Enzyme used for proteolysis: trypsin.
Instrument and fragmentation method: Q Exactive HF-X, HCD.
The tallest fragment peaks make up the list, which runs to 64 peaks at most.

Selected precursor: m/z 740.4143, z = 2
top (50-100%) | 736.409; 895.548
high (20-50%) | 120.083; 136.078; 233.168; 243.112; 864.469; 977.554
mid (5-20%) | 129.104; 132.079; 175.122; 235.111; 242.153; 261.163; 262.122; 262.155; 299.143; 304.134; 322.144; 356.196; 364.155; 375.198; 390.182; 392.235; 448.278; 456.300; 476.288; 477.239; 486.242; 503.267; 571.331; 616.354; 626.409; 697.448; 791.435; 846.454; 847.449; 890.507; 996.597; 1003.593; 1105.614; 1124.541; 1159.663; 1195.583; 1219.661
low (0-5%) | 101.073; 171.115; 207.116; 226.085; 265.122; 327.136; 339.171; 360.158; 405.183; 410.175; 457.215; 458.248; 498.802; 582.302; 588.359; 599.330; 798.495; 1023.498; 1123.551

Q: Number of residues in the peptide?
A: It contains 12 residues.

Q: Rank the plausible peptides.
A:
* LFNQLQPYTISR, probability 99%

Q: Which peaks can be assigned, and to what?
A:
175.122	y1
262.155	y2
476.288	y4
736.409	y6
864.469	y7
977.554	y8
1105.614	y9
1219.661	y10
261.163	b2
503.267	b4
616.354	b5
846.454	y7-H2O
847.449	y7-NH3
486.242	b4-NH3
599.330	b5-NH3
233.168	a2
588.359	a5
242.153	int QL
243.112	int NQ
262.122	int FN
265.122	int YT
356.196	int NQL
390.182	int FNQ
101.073	imm Q
120.083	imm F
136.078	imm Y
Likely interfering peptide: ASYYTPTAGLPALR [z=2] - b3 322.144, y4 456.300, y6 626.409, y7 697.448, y8 798.495, y9 895.548, y10 996.597, y11 1159.663